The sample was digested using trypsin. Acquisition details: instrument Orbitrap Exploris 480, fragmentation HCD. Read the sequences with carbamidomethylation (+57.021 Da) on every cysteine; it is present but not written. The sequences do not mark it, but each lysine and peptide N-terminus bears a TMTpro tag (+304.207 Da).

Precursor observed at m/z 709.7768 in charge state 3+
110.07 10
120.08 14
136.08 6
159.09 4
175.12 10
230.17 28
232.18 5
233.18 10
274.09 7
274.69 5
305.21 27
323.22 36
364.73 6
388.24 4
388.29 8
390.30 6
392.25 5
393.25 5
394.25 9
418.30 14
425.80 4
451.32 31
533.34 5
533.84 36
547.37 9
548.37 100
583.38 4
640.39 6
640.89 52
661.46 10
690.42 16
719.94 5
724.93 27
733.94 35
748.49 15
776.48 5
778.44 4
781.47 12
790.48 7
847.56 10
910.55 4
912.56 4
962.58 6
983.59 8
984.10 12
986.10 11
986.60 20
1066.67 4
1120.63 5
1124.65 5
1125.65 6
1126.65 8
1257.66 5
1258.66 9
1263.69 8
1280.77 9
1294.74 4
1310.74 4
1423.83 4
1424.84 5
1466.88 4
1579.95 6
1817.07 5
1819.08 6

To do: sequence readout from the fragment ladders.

Precursor at m/z 709.7768 and 3+, hence neutral mass 2126.309 Da.

Start at 19.018 (water plus a proton) and follow the y series from the C-terminus:
y1 451.32: +432.30 = K(+304.21)
y2 548.37: +97.05 = P
y3 661.46: +113.09 = L/I
y4 748.49: +87.03 = S
y5 847.56: +99.07 = V
y6 962.58: +115.02 = D
Mass difference, last y ion to MH+: 1164.74 = an unread stretch

b ions read from the N-terminal end; the starting point is a proton (1.007):
b1 418.30: +417.29 = L/I with the terminal +304.21
b ion 1066.67: +648.37 = an unread stretch
b ion 1280.77: +214.10 = a gap consistent with D + V
b ion 1466.88: +186.11 = a gap consistent with S + V
b ion 1579.95: +113.07 = L/I
From the last b ion up to MH+ less water: 529.36 = a gap consistent with K(+304.21) + P

b 1066.67 plus y 962.58 differs from the neutral mass plus two protons by 99.07 = V

Sequence with mass gaps: L[gap 648.37]VDVSLPK. L = Leu or Ile.

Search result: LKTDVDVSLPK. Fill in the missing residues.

648.37 = K[+304.2071]TD (calculated 648.377)
Whole peptide: calculated 2126.313 Da, measured 2126.309.

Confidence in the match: 99%
Peaks accounted for:
451.32 y1
548.37 y2
274.69 y2(2+)
661.46 y3
748.49 y4
847.56 y5
962.58 y6
418.30 b1
425.80 b2(2+)
1066.67 b4
533.84 b4(2+)
583.38 b5(2+)
1280.77 b6
640.89 b6(2+)
690.42 b7(2+)
1466.88 b8
733.94 b8(2+)
1579.95 b9
790.48 b9(2+)
724.93 b8-H2O(2+)
781.47 b9-H2O(2+)
390.30 a1
305.21 whole tag